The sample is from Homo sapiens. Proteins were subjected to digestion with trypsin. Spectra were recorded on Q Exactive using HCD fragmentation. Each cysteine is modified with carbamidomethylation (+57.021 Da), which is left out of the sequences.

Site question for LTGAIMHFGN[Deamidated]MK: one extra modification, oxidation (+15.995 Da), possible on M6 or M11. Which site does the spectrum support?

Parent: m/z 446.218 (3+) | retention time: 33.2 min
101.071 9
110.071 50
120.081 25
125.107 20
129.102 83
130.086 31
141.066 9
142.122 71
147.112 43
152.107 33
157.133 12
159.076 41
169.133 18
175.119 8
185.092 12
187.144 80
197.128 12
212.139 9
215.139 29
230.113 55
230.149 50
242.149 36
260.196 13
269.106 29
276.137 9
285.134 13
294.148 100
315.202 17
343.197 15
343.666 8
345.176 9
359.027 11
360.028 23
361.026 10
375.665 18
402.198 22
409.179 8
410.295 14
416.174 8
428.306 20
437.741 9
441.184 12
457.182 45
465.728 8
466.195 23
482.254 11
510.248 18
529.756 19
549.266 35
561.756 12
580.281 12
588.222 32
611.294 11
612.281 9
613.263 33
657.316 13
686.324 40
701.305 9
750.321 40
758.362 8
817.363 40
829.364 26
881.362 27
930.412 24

When tested against y2 at 294.148, y5 at 613.263 and y6 at 750.321, the placement at M11 holds and the placement at M6 does not. The modified residue is M11: LTGAIMHFGN[Deamidated]M[Oxidation]K.

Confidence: secure, 99%
Peak identities: 110.07 imm(H), 120.08 imm(F), 129.10 y1-H2O, 130.09 y1-NH3, 147.11 y1, 187.14 a2, 197.13 b2-H2O, 215.14 b2, 230.11 int TGA, 230.15 y2-CH4SO, 242.15 int GAI, 276.14 y2-H2O, 294.15 y2, 315.20 a4, 343.20 b4, 343.67 y6-CH4SO++, 345.18 y3-CH4SO, 375.67 y6++, 402.20 y4-CH4SO, 416.17 int MHF, 441.18 y7++, 457.18 int HFGN[Deamidated], 466.20 y4, 529.76 y10-CH4SO++, 549.27 y5-CH4SO, 561.76 y10++, 580.28 y11-CH4SO++, 612.28 y11++, 613.26 y5, 686.32 y6-CH4SO, 750.32 y6, 817.36 y7-CH4SO, 881.36 y7